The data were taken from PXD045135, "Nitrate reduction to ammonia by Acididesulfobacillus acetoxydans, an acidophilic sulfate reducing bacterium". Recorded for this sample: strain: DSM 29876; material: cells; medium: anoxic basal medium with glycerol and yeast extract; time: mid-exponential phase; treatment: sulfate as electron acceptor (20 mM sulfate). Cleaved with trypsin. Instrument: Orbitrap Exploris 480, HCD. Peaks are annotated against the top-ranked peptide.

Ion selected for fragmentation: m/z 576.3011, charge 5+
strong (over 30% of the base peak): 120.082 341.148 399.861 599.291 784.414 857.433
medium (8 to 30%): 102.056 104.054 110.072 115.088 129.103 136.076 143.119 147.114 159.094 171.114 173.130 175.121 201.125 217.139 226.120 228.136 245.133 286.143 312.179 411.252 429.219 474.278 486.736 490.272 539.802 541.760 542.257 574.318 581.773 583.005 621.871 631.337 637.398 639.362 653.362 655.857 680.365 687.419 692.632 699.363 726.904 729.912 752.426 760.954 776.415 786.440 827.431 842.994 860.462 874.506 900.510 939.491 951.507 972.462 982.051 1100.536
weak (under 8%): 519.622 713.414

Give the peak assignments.
102.056,immonium E
110.072,immonium H
120.082,immonium F
136.076,immonium Y
143.119,a2
171.114,b2
173.130,int(VT-CO)
175.121,y1
201.125,int(VT)
226.120,int(PQ)
228.136,int(IN)
286.143,b3
312.179,y2
341.148,int(PQD)
399.861,y10^3
411.252,y3
429.219,y7^2
474.278,int(VINF)
486.736,y8^2
490.272,b9^2
539.802,b10^2
541.760,y9-H2O^2
542.257,y9-NH3^2
574.318,y4
599.291,y10^2
631.337,y5
653.362,b12^2
726.904,b13^2
784.414,b14^2
857.433,y7
972.462,y8
1100.536,y9

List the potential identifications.
GLDIDKVTHVINFDIPQDPEGYVHR
Conf.: very strong

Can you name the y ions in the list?
y1, y2, y3, y4, y5, y7, y8, y9 and y10.